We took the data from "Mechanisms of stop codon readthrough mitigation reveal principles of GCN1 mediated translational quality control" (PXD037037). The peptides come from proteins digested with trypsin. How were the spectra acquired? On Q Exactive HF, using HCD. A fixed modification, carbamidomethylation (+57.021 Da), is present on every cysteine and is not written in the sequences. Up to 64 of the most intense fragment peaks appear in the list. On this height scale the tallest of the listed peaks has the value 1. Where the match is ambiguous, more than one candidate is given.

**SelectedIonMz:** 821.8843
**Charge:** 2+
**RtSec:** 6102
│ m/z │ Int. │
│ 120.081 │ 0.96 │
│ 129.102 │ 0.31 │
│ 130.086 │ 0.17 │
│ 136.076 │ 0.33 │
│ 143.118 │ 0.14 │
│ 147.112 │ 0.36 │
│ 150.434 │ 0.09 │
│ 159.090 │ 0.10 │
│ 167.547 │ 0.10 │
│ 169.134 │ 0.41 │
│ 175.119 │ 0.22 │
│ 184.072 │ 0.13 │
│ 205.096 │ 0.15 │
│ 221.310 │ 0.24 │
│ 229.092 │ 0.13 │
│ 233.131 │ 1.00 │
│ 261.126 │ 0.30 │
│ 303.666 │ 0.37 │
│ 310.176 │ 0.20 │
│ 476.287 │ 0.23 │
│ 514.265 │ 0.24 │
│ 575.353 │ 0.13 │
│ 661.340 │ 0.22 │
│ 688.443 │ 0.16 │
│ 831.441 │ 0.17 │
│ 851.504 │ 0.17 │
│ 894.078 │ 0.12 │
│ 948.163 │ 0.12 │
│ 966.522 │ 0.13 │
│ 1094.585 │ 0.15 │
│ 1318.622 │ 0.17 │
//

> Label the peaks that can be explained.
- y1 +K, 147.112
- y2 +Y, 310.176
- y4 +GF, 514.265
- y5 +F, 661.340
- y7 +GL, 831.441
- b2 +M[Oxidation]I, 261.126
- y1-H2O, 129.102
- y1-NH3, 130.086
- a2, 233.131
- int(FG), 205.096
- imm. F, 120.081
- imm. Y, 136.076

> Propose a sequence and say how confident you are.
1. M[Oxidation]IFQM[Oxidation]EGLFGFYK (99%)